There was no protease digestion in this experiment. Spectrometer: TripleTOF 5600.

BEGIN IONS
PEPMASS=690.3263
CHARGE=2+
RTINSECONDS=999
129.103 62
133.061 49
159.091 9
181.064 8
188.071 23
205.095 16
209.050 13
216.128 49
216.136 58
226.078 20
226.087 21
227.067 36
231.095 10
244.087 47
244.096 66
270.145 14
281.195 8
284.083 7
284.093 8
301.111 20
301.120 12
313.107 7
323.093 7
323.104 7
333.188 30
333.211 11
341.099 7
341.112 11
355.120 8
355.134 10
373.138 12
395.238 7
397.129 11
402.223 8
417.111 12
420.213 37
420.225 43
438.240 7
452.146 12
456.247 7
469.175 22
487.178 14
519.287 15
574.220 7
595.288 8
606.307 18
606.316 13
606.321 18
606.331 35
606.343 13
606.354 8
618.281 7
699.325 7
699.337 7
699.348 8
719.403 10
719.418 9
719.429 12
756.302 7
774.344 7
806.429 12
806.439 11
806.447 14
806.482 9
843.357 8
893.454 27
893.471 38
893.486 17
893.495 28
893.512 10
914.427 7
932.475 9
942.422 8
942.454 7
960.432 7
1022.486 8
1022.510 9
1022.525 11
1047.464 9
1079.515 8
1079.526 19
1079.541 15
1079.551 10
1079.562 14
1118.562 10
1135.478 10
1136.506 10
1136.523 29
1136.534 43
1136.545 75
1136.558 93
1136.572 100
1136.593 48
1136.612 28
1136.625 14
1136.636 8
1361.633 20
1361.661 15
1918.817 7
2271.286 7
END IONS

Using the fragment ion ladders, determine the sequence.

Given a precursor m/z of 690.3263 and a charge of 2+, the neutral mass equals 1378.638 Da.

For the y series, read from the C-terminus and start from water plus a proton (19.018):
y1 205.095: +186.077 = W
y2 333.188: +128.093 = K
y3 420.225: +87.037 = S
y4 519.287: +99.062 = V
y5 606.321: +87.034 = S
y6 719.403: +113.082 = L/I
y7 806.439: +87.036 = S
y8 893.471: +87.032 = S
y9 1022.510: +129.039 = E
y10 1079.541: +57.031 = G
y11 1136.558: +57.017 = G
From the end of the y ladder to the whole peptide (MH+): 243.09 = maybe D + Q, or E + N, or G + W; order not shown

Starting from a proton (1.007), the b series reads from the N-terminus:
b2 244.096: +243.089 = maybe D + Q, or E + N, or G + W; order not shown
b3 301.111: +57.015 = G
b 487.178: +186.067 = maybe W, or A + D, or E + G; order not shown
b 574.220: +87.042 = S
b 960.432: +386.212 = a gap (residues unknown)
b 1047.464: +87.032 = S
Remaining mass between the last b ion and MH+ - H2O: 314.17 = maybe K + W; order not shown

Combined: [gap 243.089]GGESSLSVSKW. These steps give only the mass of each gap. Mass does not tell L from I, so L stands for either.

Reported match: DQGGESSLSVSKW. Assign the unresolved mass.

DQ weighs 243.086, for the gap of 243.089.
Whole peptide: calculated 1378.636 Da, measured 1378.638.

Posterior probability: 0.99
Marked peaks:
imm(W) 159.091
y1 205.095
b2-18 226.078
b2-17 227.067
b2 244.096
b3-17 284.083
b3 301.111
y2 333.188
b4-17 341.112
y3 420.225
y8-18^2 438.240
b5-18 469.175
b5 487.178
y4 519.287
b6 574.220
y5 606.321
y6 719.403
b8-18 756.302
y7 806.439
b9-18 843.357
y8 893.471
b10-18 942.422
b10 960.432
y9 1022.510
b11 1047.464
y10 1079.541
y11-18 1118.562
y11 1136.558